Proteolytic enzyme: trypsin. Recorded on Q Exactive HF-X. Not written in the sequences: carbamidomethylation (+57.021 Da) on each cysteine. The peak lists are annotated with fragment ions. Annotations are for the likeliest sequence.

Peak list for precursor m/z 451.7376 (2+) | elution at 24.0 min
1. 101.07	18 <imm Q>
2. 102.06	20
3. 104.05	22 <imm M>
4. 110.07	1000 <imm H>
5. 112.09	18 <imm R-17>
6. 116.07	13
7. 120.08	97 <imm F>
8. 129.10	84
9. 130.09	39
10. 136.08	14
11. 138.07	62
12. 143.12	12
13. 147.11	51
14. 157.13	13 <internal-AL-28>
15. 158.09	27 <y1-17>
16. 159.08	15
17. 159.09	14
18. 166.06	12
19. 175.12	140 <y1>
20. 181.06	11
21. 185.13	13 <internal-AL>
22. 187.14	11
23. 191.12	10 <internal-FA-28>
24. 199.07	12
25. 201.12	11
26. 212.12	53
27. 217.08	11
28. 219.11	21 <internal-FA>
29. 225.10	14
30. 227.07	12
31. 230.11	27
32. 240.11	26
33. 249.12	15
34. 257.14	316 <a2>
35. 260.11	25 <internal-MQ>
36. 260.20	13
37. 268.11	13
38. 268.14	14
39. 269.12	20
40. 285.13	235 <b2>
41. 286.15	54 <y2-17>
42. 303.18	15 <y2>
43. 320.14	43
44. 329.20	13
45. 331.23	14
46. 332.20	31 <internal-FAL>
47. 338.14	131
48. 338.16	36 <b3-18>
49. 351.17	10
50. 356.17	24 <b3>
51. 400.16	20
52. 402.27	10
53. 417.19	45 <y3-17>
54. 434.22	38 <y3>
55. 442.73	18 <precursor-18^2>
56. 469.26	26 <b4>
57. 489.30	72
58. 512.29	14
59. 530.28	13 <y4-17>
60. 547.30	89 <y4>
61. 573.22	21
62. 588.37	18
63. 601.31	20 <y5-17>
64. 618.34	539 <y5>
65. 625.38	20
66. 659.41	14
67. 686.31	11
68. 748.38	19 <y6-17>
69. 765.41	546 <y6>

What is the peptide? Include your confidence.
{"HFALMQR": "99%"}

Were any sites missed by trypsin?
No.